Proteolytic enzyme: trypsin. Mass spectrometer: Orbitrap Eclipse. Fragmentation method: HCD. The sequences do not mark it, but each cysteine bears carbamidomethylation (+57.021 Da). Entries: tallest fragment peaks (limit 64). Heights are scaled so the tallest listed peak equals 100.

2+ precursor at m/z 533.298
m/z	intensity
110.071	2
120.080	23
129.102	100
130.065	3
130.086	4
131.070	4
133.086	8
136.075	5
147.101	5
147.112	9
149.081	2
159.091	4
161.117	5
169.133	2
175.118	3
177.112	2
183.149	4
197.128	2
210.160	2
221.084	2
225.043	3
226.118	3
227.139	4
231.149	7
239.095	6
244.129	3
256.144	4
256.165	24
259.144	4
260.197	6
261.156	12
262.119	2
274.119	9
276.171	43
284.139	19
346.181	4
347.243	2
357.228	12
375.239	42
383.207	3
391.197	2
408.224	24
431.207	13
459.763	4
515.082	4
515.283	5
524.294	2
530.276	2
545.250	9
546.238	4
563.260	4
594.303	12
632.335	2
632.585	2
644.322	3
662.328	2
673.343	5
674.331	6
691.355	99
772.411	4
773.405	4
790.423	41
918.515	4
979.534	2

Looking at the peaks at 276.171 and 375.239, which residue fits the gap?
Observed 99.068, residue mass 99.068, matched to valine (V).

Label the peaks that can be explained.
120.080 [imm(F)] | 129.102 [y1-H2O] | 130.086 [y1-NH3] | 147.112 [y1] | 159.091 [imm(W)] | 169.133 [VP-CO internal] | 197.128 [VP internal] | 244.129 [y2-NH3] | 256.144 [PW-CO internal] | 259.144 [b2-NH3] | 261.156 [y2] | 262.119 [FN internal] | 276.171 [b2] | 284.139 [PW internal] | 346.181 [y5++] | 347.243 [a3] | 357.228 [b3-H2O] | 375.239 [b3] | 383.207 [VPW internal] | 391.197 [y3-NH3] | 408.224 [y3] | 431.207 [PWF internal] | 459.763 [y7++] | 524.294 [precursor-H2O++] | 530.276 [VPWF internal] | 545.250 [PWFN internal] | 594.303 [y4] | 674.331 [y5-NH3] | 691.355 [y5] | 790.423 [y6] | 918.515 [y7]

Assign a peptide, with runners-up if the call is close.
1. FKVPWFNK	0.99

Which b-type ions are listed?
b2 and b3.